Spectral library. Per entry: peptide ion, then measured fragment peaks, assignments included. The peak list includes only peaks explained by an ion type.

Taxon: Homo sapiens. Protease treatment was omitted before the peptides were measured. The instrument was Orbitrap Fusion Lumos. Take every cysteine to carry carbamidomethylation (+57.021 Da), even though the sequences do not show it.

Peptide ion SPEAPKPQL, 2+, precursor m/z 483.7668
157.097 = 290 = a2
185.092 = 280 = b2
199.107 = 52 = int(PE-CO)
226.118 = 79 = int(PQ)
226.154 = 149 = int(PK)
227.102 = 128 = int(PE)
296.124 = 99 = b3-H2O
298.139 = 63 = int(PEA)
314.134 = 280 = b3
340.185 = 47 = y3-NH3
357.212 = 520 = y3
385.171 = 136 = b4
409.703 = 50 = b8-NH3^2
582.360 = 633 = y5
653.398 = 427 = y6
764.432 = 135 = y7-H2O
835.436 = 71 = b8
879.492 = 1000 = y8
966.524 = 306 = p
Confidence in the match: 0.99

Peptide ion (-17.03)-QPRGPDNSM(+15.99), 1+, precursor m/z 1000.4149
365.193 = 21 = b3
405.187 = 20 = b4-NH3
606.298 = 22 = a6
617.268 = 12 = b6-NH3
634.293 = 172 = b6
636.229 = 11 = y6
748.340 = 10 = b7
807.373 = 36 = a8
835.369 = 13 = b8
936.416 = 1000 = p-CH4SO
982.403 = 66 = p-H2O
Confidence in the match: 0.99

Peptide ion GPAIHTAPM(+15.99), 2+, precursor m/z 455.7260
110.071 = 62 = immonium H
127.086 = 238 = a2
155.082 = 142 = b2
166.053 = 175 = y1
199.107 = 166 = y2-CH4SO
226.118 = 139 = b3
239.114 = 81 = int(HT)
263.105 = 1000 = y2
322.187 = 57 = int(AIH)
373.203 = 66 = b8^2
395.214 = 60 = y8-CH4SO^2
423.236 = 73 = int(AIHT)
427.214 = 85 = y8^2
476.260 = 140 = b5
572.249 = 84 = y5
620.350 = 115 = a7
630.335 = 228 = b7-H2O
648.346 = 365 = b7
685.336 = 51 = y6
756.367 = 247 = y7
Confidence in the match: 0.99